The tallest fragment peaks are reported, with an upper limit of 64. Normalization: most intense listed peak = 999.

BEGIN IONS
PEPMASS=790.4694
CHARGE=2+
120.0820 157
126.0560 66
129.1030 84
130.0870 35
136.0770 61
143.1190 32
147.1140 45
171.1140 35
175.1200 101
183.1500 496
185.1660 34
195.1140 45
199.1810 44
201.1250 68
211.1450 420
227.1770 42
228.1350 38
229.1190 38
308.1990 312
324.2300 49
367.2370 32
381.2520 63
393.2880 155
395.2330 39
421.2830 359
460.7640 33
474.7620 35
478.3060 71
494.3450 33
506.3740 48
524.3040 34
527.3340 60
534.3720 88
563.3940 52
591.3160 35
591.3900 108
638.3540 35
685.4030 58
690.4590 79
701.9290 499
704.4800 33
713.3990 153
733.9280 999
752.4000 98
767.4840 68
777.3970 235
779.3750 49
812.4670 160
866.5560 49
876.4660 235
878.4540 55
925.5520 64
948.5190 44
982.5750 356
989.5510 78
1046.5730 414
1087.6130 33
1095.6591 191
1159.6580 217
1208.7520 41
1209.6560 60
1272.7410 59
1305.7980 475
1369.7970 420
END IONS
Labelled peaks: 175.1200 y_1+ | 777.3970 y_7+ | 876.4660 y_8+ | 989.5510 y_9+ | 1046.5730 y_10+ | 1159.6580 y_11+ | 1272.7410 y_12+ | 1369.7970 y_13+ | 685.4030 y_13++ | 733.9280 y_14++ | 211.1450 b_2+ | 308.1990 b_3+ | 421.2830 b_4+ | 534.3720 b_5+ | 591.3900 b_6+ | 704.4800 b_7+ | 527.3340 y_5-CH4SO+ | 713.3990 y_7-CH4SO+ | 812.4670 y_8-CH4SO+ | 925.5520 y_9-CH4SO+ | 982.5750 y_10-CH4SO+ | 1095.6591 y_11-CH4SO+ | 1305.7980 y_13-CH4SO+ | 701.9290 y_14-CH4SO++ | 183.1500 a_2+ | 393.2880 a_4+ | 506.3740 a_5+ | 563.3940 a_6+ | 143.1190 int(IG-CO) | 171.1140 int(IG) | 195.1140 int(PP) | 199.1810 int(II-CO) | 227.1770 int(II) | 324.2300 int(PII) | 381.2520 int(PIIG) | 478.3060 int(PPIIG)
Top hit: IPPIIGIVGEGLM[Oxidation]VR, secure, 99%
PTMs: oxidation on M13 | Molecular formula: C72H126N18O19S | Cleavages seen: 9 of 14 | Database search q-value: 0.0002 | Measured neutral mass: 1578.924 Da | Residues whose order the peaks leave open: G9-V14

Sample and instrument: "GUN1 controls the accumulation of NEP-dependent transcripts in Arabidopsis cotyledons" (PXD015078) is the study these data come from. The sample was taken from Arabidopsis thaliana. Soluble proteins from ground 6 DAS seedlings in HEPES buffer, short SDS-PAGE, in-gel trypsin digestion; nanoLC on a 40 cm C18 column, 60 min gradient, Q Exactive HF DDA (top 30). Sample conditions: strain: Col-0; genotype: wild type; material: seedlings (cotyledons); treatment: lincomycin; time: 6 days after sowing; extract: soluble protein fraction. Proteins were proteolysed with trypsin.